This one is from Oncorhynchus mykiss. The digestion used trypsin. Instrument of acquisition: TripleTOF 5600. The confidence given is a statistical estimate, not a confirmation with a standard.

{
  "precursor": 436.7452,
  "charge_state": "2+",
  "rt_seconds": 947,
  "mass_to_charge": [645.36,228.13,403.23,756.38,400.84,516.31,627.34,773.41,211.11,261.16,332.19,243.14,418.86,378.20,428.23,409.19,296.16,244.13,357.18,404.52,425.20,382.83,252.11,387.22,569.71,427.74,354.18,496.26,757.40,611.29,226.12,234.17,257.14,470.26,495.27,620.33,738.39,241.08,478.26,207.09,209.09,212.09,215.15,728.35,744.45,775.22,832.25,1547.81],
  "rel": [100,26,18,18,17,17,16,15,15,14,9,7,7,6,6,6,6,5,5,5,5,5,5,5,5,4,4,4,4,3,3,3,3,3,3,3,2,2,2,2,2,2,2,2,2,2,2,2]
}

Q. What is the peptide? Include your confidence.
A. VQEIAANK (almost certain, 99%)

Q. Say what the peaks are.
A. [(261.16, "y2"), (332.19, "y3"), (403.23, "y4"), (516.31, "y5"), (645.36, "y6"), (773.41, "y7"), (387.22, "y7^2"), (228.13, "b2"), (357.18, "b3"), (470.26, "b4"), (244.13, "y2-NH3"), (627.34, "y6-H2O"), (756.38, "y7-NH3"), (378.20, "y7-H2O^2"), (211.11, "b2-NH3"), (427.74, "parent-H2O^2"), (428.23, "parent-NH3^2")]